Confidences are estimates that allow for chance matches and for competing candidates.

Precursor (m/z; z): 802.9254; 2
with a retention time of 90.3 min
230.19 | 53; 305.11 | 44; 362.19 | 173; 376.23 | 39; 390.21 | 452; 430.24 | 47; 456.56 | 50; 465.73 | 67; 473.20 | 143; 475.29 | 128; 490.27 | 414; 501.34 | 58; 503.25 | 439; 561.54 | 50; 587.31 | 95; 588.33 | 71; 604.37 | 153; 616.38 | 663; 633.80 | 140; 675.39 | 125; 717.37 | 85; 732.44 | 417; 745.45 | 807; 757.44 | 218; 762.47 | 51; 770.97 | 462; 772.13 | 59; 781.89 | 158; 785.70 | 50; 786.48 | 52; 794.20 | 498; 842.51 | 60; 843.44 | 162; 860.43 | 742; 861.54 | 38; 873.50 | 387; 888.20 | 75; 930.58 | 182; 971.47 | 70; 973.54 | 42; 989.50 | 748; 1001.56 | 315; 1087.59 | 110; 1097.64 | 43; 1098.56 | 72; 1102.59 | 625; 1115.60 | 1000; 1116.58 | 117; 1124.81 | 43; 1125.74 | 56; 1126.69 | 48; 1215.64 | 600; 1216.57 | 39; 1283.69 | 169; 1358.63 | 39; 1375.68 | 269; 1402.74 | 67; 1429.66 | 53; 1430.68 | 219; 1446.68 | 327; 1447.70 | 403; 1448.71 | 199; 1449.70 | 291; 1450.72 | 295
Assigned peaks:
m/z 490.27: y4
m/z 604.37: y5
m/z 675.39: y6
m/z 732.44: y7
m/z 860.43: y8
m/z 989.50: y9
m/z 1102.59: y10
m/z 1215.64: y11
m/z 390.21: b1
m/z 503.25: b2
m/z 616.38: b3
m/z 745.45: b4
m/z 873.50: b5
m/z 930.58: b6
m/z 1001.56: b7
m/z 1115.60: b8
m/z 1283.69: b10
m/z 1430.68: b11
m/z 305.11: y2-17
m/z 376.23: y3-17
m/z 473.20: y4-17
m/z 587.31: y5-17
m/z 842.51: y8-18
m/z 843.44: y8-17
m/z 971.47: y9-18
m/z 1097.64: b8-18
m/z 1098.56: b8-17
m/z 362.19: a1
m/z 475.29: a2
m/z 717.37: a4
m/z 973.54: a7
m/z 1087.59: a8
m/z 1402.74: a11
m/z 794.20: precursor-18^2
m/z 861.54: y8 isotope
m/z 1116.58: b8 isotope
m/z 1216.57: y11 isotope
Leading candidate: (+229.16)-C(+57.02)LLEQGANPAFR
Confidence: 99%
Other possibilities: none
Elemental formula: C67[13C]4H114N19[15N]O20S | Theoretical neutral mass: 1603.8344 Da | Species: Homo sapiens

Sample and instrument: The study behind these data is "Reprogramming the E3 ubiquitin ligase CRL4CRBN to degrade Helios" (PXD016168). This one is from Homo sapiens. The digest was prepared with trypsin. MS/MS on Orbitrap Fusion Lumos, fragmentation by CID. Expect fragment mass errors of up to 0.5 m/z.